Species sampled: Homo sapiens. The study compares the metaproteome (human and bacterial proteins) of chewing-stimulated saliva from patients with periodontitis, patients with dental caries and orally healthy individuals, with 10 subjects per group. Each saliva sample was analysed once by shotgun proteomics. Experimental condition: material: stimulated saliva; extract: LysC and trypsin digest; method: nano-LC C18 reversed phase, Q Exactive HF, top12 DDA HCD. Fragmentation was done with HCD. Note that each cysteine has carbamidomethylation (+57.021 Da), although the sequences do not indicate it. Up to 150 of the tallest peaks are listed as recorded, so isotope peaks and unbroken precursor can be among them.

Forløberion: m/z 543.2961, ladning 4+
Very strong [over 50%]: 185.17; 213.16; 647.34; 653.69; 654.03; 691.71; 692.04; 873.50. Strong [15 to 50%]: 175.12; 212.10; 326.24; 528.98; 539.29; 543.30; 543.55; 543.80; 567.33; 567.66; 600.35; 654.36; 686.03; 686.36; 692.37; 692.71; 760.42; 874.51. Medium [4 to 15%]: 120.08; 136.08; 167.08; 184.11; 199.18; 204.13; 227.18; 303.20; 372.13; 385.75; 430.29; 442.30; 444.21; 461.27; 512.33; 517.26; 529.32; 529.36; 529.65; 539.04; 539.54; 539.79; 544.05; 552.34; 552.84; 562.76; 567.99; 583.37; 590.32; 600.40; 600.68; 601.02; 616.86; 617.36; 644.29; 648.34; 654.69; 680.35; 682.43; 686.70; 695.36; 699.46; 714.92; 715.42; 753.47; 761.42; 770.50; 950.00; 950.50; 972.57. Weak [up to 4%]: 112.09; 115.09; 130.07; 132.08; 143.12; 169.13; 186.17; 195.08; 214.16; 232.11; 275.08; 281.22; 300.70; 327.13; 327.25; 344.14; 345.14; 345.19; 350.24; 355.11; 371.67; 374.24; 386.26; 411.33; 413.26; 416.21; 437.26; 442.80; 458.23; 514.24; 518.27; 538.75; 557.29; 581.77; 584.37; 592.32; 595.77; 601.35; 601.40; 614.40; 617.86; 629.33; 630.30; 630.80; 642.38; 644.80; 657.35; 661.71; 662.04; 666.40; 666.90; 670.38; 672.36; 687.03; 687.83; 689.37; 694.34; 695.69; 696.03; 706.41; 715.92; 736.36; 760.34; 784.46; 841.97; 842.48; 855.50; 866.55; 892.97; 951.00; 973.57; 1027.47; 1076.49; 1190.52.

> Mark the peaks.
175.12,y1 +R
430.29,y3 +VR
529.36,y4 +V
600.40,y5 +A
300.70,y5++
699.46,y6 +V
350.24,y6++
770.50,y7 +A
385.75,y7++
442.30,y8++ +L
552.34,y10++ +GY
616.86,y11++ +E
666.40,y12++ +V
714.92,y13++ +P
528.98,y14+++ +R
567.33,y15+++ +D
600.35,y16+++ +V
653.69,y17+++ +C
691.71,y18+++ +N
212.10,b2 +PN
372.13,b3 +C
371.67,b6++ +VDR
562.76,b10++
644.29,b11++ +Y
736.36,b13++ +LA
413.26,y3-NH3
512.33,y4-NH3
583.37,y5-NH3
682.43,y6-NH3
753.47,y7-NH3
706.41,y13-NH3++
784.46,y14-NH3++
841.97,y15-NH3++
195.08,b2-NH3
355.11,b3-NH3
184.11,a2
344.14,a3
539.04,parent-NH3++++
543.30,parent++++
275.08,internal NC
112.09,imm. R-NH3
136.08,imm. Y
386.26,y7++ M+1
442.80,y8++ M+1
529.32,y14+++ M+1
529.65,y14+++ M+2
539.29,parent-NH3++++ M+1
539.54,parent-NH3++++ M+2
539.79,parent-NH3++++ M+3
543.55,parent++++ M+1
543.80,parent++++ M+2
544.05,parent++++ M+3
552.84,y10++ M+1
567.66,y15+++ M+1
567.99,y15+++ M+2
584.37,y5-NH3 M+1
600.68,y16+++ M+1
601.02,y16+++ M+2
601.35,y16+++ M+3
617.36,y11++ M+1
617.86,y11++ M+2
644.80,b11++ M+1
654.03,y17+++ M+1
654.36,y17+++ M+2
654.69,y17+++ M+3
666.90,y12++ M+1
692.04,y18+++ M+1
692.37,y18+++ M+2
692.71,y18+++ M+3
715.42,y13++ M+1
715.92,y13++ M+2
842.48,y15-NH3++ M+1

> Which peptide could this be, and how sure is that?
PNCVDRPVEGYLAVAVVRR - high

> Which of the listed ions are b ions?
b2, b3, b6, b10, b11 and b13.